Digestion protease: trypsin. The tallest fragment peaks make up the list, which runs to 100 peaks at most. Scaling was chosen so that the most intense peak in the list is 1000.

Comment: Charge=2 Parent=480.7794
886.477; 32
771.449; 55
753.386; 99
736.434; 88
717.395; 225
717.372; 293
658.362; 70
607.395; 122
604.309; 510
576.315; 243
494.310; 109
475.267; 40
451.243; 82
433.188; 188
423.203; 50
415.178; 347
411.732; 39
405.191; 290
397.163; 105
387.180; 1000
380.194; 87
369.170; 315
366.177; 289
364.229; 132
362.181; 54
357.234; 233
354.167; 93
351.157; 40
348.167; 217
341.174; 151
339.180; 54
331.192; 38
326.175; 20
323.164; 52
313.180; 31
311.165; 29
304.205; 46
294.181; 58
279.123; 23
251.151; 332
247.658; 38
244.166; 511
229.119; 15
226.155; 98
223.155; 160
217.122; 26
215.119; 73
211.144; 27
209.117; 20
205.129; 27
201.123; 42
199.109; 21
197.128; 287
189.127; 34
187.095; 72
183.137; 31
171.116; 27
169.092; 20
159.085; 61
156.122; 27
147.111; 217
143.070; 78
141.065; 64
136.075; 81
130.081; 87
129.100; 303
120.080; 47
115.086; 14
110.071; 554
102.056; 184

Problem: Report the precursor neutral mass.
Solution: Applying (m/z − 1.00728) × 2 yields 959.544 Da.

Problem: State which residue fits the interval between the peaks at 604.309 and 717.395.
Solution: The separation is 113.086, consistent with leucine or isoleucine (L/I) at residue mass 113.084.

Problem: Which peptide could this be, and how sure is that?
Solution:
* (pyro)-QLELHLPK - 0.99

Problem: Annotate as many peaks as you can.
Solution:
* 102.06 = Imm-E
* 110.07 = Imm-H
* 147.11 = y1
* 197.13 = a2
* 226.16 = y2-H2O
* 244.17 = y2
* 247.66 = y4^2+
* 326.18 = a3
* 354.17 = b3
* 362.18 = int(ELH-H2O)
* 380.19 = int(ELH)
* 494.31 = y4
* 576.32 = a5
* 604.31 = b5
* 607.40 = y5
* 717.40 = b6
* 736.43 = y6

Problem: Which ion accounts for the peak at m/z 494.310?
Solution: m/z 494.310 is y4: the last 4 residues (HLPK), charge 1+.

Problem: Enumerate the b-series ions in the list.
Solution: b3, b5 and b6.

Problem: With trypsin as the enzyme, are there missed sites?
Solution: It has none.

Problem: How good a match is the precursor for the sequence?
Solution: Calculated m/z: 480.7793; error: +0.2 ppm.